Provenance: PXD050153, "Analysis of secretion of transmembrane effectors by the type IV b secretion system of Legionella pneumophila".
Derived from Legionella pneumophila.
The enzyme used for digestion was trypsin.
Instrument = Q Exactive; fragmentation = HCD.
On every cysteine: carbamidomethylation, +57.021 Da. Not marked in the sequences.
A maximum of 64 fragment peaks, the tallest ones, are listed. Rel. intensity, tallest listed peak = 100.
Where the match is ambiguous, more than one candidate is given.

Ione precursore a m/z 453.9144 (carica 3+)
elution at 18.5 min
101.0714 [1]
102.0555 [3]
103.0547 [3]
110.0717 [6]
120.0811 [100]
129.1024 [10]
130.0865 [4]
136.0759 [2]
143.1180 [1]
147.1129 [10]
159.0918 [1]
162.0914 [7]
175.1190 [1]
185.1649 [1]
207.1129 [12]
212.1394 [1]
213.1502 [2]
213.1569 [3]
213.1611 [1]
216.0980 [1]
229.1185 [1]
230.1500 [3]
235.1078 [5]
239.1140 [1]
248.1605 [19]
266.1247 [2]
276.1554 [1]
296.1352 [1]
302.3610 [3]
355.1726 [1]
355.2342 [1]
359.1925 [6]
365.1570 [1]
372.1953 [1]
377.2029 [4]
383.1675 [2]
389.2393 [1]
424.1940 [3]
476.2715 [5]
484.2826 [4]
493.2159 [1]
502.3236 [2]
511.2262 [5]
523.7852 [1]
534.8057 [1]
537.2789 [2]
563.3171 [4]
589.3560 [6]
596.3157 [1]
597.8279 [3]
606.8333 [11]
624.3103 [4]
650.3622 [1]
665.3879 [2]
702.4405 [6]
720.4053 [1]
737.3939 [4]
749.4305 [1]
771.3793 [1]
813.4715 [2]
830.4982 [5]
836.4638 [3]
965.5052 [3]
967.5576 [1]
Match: FSGTHQIIVETK
Confidence: 50%
Also possible: FSGTHQILVETK (50%)
Precursor neutral mass: 1358.721 Da
Peaks accounted for under the best match: 147.1129 y(1) +K; 248.1605 y(2) +T; 377.2029 y(3) +E; 476.2715 y(4) +V; 589.3560 y(5) +I; 702.4405 y(6) +I; 830.4982 y(7) +Q; 967.5576 y(8) +H; 484.2826 y(8)^2; 534.8057 y(9)^2 +T; 563.3171 y(10)^2 +G; 606.8333 y(11)^2 +S; 235.1078 b(2) +FS; 771.3793 b(7); 129.1024 y(1)-18; 130.0865 y(1)-17; 230.1500 y(2)-18; 359.1925 y(3)-18; 813.4715 y(7)-17; 597.8279 y(11)-18^2; 207.1129 a(2); 185.1649 int IV-28; 213.1611 int IV; 229.1185 int VE; 239.1140 int TH; 266.1247 int HQ; 296.1352 int GTH; 355.2342 int QII; 383.1675 int SGTH; 424.1940 int GTHQ; 101.0714 imm(Q); 102.0555 imm(E); 110.0717 imm(H); 120.0811 imm(F)